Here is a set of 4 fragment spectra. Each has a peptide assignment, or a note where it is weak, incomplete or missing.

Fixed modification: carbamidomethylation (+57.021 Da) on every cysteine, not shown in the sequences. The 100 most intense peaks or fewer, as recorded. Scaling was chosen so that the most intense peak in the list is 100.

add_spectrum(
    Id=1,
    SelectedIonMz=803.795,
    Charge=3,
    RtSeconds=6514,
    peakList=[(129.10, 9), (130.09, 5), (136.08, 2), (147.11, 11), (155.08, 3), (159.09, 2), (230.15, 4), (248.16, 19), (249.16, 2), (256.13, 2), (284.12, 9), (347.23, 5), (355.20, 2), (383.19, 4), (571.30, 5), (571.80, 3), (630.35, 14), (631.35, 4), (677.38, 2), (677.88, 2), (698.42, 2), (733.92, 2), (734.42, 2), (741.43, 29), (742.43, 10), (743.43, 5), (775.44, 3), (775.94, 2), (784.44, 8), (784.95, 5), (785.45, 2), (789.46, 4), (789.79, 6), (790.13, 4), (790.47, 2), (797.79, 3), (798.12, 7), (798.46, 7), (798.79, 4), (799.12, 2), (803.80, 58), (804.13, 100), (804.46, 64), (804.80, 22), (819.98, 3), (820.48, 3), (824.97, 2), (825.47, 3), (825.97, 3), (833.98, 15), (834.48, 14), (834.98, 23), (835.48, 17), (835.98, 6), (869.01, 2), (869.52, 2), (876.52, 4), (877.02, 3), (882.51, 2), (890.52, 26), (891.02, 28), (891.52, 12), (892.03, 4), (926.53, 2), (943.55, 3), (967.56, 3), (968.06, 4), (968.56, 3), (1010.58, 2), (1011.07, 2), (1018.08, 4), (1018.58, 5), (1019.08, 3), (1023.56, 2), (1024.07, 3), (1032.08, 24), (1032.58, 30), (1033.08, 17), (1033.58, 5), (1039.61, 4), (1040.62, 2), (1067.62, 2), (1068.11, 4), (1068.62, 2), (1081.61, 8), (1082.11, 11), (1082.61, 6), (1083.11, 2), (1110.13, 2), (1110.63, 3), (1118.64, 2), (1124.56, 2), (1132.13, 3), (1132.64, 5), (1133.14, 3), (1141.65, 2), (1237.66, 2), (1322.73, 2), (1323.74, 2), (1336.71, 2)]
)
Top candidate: (+43.01)-VIRTLDERDIVITVLPGEVTK
Confidence: 35%
Annotation: y1 = 147.11; y2 = 248.16; y3 = 347.23; y6 = 630.35; y9 = 943.55; y15^2 = 834.98; b6 = 741.43; b9^2 = 571.30; b11^2 = 677.38; b12^2 = 733.92; b13^2 = 784.44; b14^2 = 833.98; b15^2 = 890.52; b17^2 = 967.56; b18^2 = 1032.08; b19^2 = 1081.61; b20^2 = 1132.13; y1-18 = 129.10; y1-17 = 130.09; y2-18 = 230.15; y8-17 = 825.47; b9-17 = 1124.56; b10-17 = 1237.66; b11-17 = 1336.71; b13-18^2 = 775.44; b14-18^2 = 824.97; b18-17^2 = 1023.56; precursor-18^3 = 797.79; precursor-17^3 = 798.12; precursor^3 = 803.80; internal-PG = 155.08; internal-PGE = 284.12; internal-PGEV = 383.19; y2 isotope = 249.16; b9^2 isotope = 571.80; y6 isotope = 631.35; b11^2 isotope = 677.88; b12^2 isotope = 734.42; b6 isotope = 742.43; b6 2nd isotope = 743.43; b13-18^2 isotope = 775.94; b13^2 isotope = 784.95; b13^2 2nd isotope = 785.45; precursor-17^3 isotope = 798.46; precursor-17^3 2nd isotope = 798.79; precursor-17^3 3rd isotope = 799.12; precursor^3 isotope = 804.13; precursor^3 2nd isotope = 804.46; precursor^3 3rd isotope = 804.80; b14^2 isotope = 834.48; y15^2 isotope = 835.48; y15^2 2nd isotope = 835.98; b15^2 isotope = 891.02; b15^2 2nd isotope = 891.52; b15^2 3rd isotope = 892.03; b17^2 isotope = 968.06; b17^2 2nd isotope = 968.56; b18-17^2 isotope = 1024.07; b18^2 isotope = 1032.58; b18^2 2nd isotope = 1033.08; b18^2 3rd isotope = 1033.58; b19^2 isotope = 1082.11; b19^2 2nd isotope = 1082.61; b19^2 3rd isotope = 1083.11; b20^2 isotope = 1132.64; b20^2 2nd isotope = 1133.14

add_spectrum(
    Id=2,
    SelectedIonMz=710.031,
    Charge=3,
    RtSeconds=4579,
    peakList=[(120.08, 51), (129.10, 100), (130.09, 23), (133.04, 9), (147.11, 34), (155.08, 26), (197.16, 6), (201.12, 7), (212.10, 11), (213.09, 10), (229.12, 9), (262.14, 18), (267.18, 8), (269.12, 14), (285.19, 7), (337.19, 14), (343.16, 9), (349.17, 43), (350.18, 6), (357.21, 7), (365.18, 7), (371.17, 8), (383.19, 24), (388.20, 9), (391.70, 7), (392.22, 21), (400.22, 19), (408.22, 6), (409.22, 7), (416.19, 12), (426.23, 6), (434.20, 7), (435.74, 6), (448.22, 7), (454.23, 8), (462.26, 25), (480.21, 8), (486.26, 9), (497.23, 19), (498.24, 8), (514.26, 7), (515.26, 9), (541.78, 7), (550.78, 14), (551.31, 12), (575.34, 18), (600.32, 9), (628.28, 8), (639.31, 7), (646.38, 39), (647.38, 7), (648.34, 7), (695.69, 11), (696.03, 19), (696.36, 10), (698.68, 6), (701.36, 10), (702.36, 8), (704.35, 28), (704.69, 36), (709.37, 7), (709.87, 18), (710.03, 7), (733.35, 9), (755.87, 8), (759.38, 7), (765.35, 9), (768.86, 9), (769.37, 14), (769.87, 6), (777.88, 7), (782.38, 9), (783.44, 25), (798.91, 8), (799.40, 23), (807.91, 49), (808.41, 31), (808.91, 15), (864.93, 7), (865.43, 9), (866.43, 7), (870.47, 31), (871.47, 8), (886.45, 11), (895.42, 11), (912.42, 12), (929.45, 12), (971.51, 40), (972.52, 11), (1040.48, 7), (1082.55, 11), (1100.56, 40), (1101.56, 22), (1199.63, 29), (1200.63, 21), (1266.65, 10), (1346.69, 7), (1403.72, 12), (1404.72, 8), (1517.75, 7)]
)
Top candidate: (+43.01)-KLDNPNGFVETSHAIISDK
Confidence: 90%
Calculated mass: 2127.0596 Da
Protein match: Protein 4.1 homolog isoform X1 (LOC113494423, A0A7E5VJS5)
Protein positions: 1011-1029
Organism: Trichoplusia ni
Residues the ladder does not order: K1-L2
Annotation: y1 = 147.11; y2 = 262.14; y3 = 349.17; y4 = 462.26; y5 = 575.34; y6 = 646.38; y7 = 783.44; y7^2 = 392.22; y8 = 870.47; y8^2 = 435.74; y9 = 971.51; y9^2 = 486.26; y10 = 1100.56; y10^2 = 550.78; y11 = 1199.63; y11^2 = 600.32; y12 = 1346.69; y13 = 1403.72; y14 = 1517.75; y14^2 = 759.38; y15^2 = 807.91; y16^2 = 864.93; b2 = 285.19; b3 = 400.22; b4 = 514.26; b7 = 782.38; b7^2 = 391.70; b8 = 929.45; y1-18 = 129.10; y1-17 = 130.09; y10-18 = 1082.55; y10-18^2 = 541.78; y15-18^2 = 798.91; y15-17^2 = 799.40; b2-18 = 267.18; b3-17 = 383.19; b4-17 = 497.23; b7-17 = 765.35; b8-17 = 912.42; b13-17^2 = 733.35; b14-17^2 = 768.86; precursor-17^3 = 704.35; precursor^3 = 710.03; internal-IS = 201.12; internal-NP = 212.10; internal-LD = 229.12; internal-PNG = 269.12; internal-LDN = 343.16; internal-PNGF = 416.19; internal-PNGFV = 515.26; immonium F = 120.08; y3 isotope = 350.18; b4-17 isotope = 498.24; y6 isotope = 647.38; precursor-17^3 isotope = 704.69; b14-17^2 isotope = 769.37; b14-17^2 2nd isotope = 769.87; y15^2 isotope = 808.41; y15^2 2nd isotope = 808.91; y16^2 isotope = 865.43; y8 isotope = 871.47; y9 isotope = 972.52; y10 isotope = 1101.56; y11 isotope = 1200.63; y13 isotope = 1404.72

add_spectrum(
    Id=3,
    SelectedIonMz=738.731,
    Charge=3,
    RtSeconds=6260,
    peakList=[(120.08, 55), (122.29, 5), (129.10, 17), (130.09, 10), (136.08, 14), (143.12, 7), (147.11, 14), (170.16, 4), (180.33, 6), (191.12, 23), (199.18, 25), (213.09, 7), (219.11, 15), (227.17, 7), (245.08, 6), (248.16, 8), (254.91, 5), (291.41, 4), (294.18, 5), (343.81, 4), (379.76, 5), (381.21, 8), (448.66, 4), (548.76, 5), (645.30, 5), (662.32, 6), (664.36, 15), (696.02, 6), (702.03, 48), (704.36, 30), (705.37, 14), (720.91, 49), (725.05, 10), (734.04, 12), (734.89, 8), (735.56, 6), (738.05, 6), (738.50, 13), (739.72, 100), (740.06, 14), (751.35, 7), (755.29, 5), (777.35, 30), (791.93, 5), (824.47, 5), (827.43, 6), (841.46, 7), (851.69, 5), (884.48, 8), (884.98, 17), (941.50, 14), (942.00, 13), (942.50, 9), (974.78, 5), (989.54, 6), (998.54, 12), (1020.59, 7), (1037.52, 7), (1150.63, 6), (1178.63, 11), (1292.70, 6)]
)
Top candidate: FAINSVLFQRGLYPPESFK isolated at M+1
Confidence: 99%
Calculated mass: 2212.1681 Da
Protein match: Mitotic spindle assembly checkpoint protein MAD2A (LOC113502292, A0A7E5WFY1)
Protein positions: 25-43
Organism: Trichoplusia ni
Residues the ladder does not order: F1-A2, S5-L7, F8-R10, G11-Y13, P14-E16
Annotation: y1 = 147.11; y2 = 294.18; y3 = 381.21; y6 = 704.36; y9 = 1037.52; y12^2 = 734.89; y15^2 = 884.48; y16^2 = 941.50; b2 = 219.11; y1-18 = 129.10; y1-17 = 130.09; a2 = 191.12; immonium F = 120.08; immonium Y = 136.08; y6 isotope = 705.37; y15^2 isotope = 884.98; y16^2 isotope = 942.00; y16^2 2nd isotope = 942.50

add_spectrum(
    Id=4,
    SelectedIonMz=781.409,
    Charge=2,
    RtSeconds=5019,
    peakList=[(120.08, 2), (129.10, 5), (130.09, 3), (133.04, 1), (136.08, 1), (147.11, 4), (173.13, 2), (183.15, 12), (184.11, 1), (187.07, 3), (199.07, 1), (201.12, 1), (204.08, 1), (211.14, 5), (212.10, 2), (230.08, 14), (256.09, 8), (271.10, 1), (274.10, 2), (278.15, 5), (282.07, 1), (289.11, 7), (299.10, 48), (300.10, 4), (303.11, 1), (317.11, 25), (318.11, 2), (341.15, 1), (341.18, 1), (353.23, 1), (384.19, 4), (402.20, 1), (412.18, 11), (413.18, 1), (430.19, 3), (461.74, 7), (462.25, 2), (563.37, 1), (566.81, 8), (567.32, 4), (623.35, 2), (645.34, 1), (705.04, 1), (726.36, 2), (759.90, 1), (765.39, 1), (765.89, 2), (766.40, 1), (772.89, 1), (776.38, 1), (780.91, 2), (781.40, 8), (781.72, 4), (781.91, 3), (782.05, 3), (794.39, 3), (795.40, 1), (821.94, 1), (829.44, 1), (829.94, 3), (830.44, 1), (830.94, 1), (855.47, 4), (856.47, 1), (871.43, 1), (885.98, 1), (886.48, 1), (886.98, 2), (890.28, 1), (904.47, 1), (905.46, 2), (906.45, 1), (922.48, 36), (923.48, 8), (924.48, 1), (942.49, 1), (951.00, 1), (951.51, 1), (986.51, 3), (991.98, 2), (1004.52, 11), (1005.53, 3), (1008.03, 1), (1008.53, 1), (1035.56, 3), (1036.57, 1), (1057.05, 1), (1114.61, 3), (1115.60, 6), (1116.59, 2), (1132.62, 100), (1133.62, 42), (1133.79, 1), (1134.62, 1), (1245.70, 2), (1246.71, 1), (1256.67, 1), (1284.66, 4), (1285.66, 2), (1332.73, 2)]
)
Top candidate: (+43.01)-GESIPIPVRYEMK
Confidence: 85%
Calculated mass: 1560.7970 Da
Protein match: Digestive cysteine proteinase 2 (LOC113494464, A0A7E5VJZ2)
Protein positions: 165-177
Organism: Trichoplusia ni
Residues the ladder does not order: G1-E2, P7-V8, R9-E11
Annotation: y1 = 147.11; y2 = 278.15; y5 = 726.36; y7 = 922.48; y7^2 = 461.74; y8 = 1035.56; y9 = 1132.62; y9^2 = 566.81; y10 = 1245.70; y10^2 = 623.35; y11 = 1332.73; b2 = 230.08; b3 = 317.11; b4 = 430.19; b11 = 1284.66; y1-18 = 129.10; y1-17 = 130.09; y7-18 = 904.47; y7-17 = 905.46; y9-18 = 1114.61; y9-17 = 1115.60; b3-18 = 299.10; b4-18 = 412.18; a3 = 289.11; a4 = 402.20; a11 = 1256.67; precursor-17^2 = 772.89; precursor^2 = 781.40; internal-SI-28 = 173.13; internal-IP-28 = 183.15; internal-SI = 201.12; internal-IP = 211.14; internal-PVR = 353.23; internal-PIPVR = 563.37; internal-PVRYE = 645.34; internal-PVRYEM = 776.38; immonium Y = 136.08; b3-18 isotope = 300.10; b3 isotope = 318.11; b4-18 isotope = 413.18; y7^2 isotope = 462.25; y9^2 isotope = 567.32; precursor^2 isotope = 781.91; y7 isotope = 923.48; y8 isotope = 1036.57; y9-17 isotope = 1116.59; y9 isotope = 1133.62; y9 2nd isotope = 1134.62; y10 isotope = 1246.71; b11 isotope = 1285.66

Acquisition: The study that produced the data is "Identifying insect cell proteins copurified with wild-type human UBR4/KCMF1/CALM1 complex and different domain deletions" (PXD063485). Organism: Trichoplusia ni. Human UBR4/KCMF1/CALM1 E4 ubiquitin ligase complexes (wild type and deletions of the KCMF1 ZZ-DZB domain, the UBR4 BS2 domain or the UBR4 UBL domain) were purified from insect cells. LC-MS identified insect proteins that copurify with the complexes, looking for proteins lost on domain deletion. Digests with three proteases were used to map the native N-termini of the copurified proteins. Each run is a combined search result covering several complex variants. Recorded for this sample: strain: High Five cells; material: purified recombinant human UBR4/KCMF1/CALM1 complex with copurified insect proteins; extract: HisTrap affinity and size-exclusion purification. The digesting enzyme was trypsin. Acquisition: HCD on Orbitrap Exploris 480.